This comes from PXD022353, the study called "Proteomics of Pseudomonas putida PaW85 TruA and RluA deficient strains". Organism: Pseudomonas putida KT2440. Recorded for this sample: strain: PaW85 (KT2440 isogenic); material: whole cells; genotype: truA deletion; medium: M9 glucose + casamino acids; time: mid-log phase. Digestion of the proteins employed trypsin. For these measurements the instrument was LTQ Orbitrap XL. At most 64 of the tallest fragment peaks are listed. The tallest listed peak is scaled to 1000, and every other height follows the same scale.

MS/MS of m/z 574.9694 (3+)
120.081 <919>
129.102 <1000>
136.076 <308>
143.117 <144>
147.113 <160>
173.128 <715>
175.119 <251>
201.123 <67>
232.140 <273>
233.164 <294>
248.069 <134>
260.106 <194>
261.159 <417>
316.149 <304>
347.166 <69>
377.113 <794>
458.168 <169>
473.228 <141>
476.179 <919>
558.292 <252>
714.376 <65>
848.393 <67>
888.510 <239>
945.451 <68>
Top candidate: FIYALGIPDVGEETAK (90%)
Modified residues: none; Molecular formula: C80H123N17O25; Error: -0.7 ppm; Bonds covered: 5 of 15; Source protein: DNA ligase (ligA, Q88F25); Position in protein: 521-536; Protein's organism: Pseudomonas putida; Precursor neutral mass: 1721.886 Da; Order not shown by the fragments: F1-I2, Y3-L5, G6-I7, D9-A15
Identified fragments: imm(F) at 120.08, y1-H2O+ at 129.10, imm(Y) at 136.08, y1+ at 147.11, y2-NH3+ at 201.12, a2+ at 233.16, b2+ at 261.16, y9++ at 473.23, y11++ at 558.29, y8+ at 848.39, y9+ at 945.45